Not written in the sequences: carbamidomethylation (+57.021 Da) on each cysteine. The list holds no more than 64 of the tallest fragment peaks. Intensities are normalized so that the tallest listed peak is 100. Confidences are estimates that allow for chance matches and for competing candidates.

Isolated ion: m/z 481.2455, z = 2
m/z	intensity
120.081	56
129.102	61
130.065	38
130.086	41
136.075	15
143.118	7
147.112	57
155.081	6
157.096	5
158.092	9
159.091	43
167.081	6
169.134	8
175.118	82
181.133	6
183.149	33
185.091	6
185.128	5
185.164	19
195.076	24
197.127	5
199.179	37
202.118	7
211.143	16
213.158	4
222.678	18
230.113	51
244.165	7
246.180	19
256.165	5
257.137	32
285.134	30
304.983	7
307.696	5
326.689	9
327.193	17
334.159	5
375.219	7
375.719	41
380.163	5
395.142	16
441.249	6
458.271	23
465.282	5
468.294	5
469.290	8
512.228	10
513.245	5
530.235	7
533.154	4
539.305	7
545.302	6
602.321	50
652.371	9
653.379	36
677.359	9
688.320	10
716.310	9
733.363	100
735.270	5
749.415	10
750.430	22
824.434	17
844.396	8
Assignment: HFGTSWVK
Chance of being right: 98%
Chemical formula: C46H64N12O11
Calculated monoisotopic mass: 960.4818 Da
Error: -5.5 ppm
Share of listed intensity explained: 36%
Bonds covered: 5 of 7
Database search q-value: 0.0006
Protein: Rho GTPase-activating protein 26 (Arhgap26, Q6ZQ82)
Position in protein: 279-286
Residues the ladder does not order: G3-S5
Peaks accounted for:
120.081	56	Imm-F
129.102	61	y1-H2O
130.065	38	n/a
130.086	41	y1-NH3
136.075	15	n/a
143.118	7	n/a
147.112	57	y1
155.081	6	n/a
157.096	5	n/a
158.092	9	n/a
159.091	43	Imm-W
167.081	6	n/a
169.134	8	n/a
175.118	82	n/a
181.133	6	n/a
183.149	33	n/a
185.091	6	n/a
185.128	5	n/a
185.164	19	n/a
195.076	24	n/a
197.127	5	n/a
199.179	37	n/a
202.118	7	n/a
211.143	16	n/a
213.158	4	n/a
222.678	18	n/a
230.113	51	n/a
244.165	7	n/a
246.180	19	y2
256.165	5	n/a
257.137	32	a2
285.134	30	b2
304.983	7	n/a
307.696	5	n/a
326.689	9	n/a
327.193	17	n/a
334.159	5	n/a
375.219	7	n/a
375.719	41	n/a
380.163	5	n/a
395.142	16	n/a
441.249	6	n/a
458.271	23	n/a
465.282	5	n/a
468.294	5	n/a
469.290	8	n/a
512.228	10	b5-H2O
513.245	5	n/a
530.235	7	b5
533.154	4	n/a
539.305	7	n/a
545.302	6	n/a
602.321	50	y5-H2O
652.371	9	n/a
653.379	36	n/a
677.359	9	y6
688.320	10	a6
716.310	9	b6
733.363	100	n/a
735.270	5	n/a
749.415	10	n/a
750.430	22	n/a
824.434	17	y7
844.396	8	n/a

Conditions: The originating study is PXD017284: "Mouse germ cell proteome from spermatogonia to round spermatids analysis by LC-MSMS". organism=Mus musculus. The sample: material: male germ cells; fraction: fraction 5. Proteins were cut into peptides with trypsin. Spectra were acquired by HCD fragmentation; the instrument was Q Exactive HF.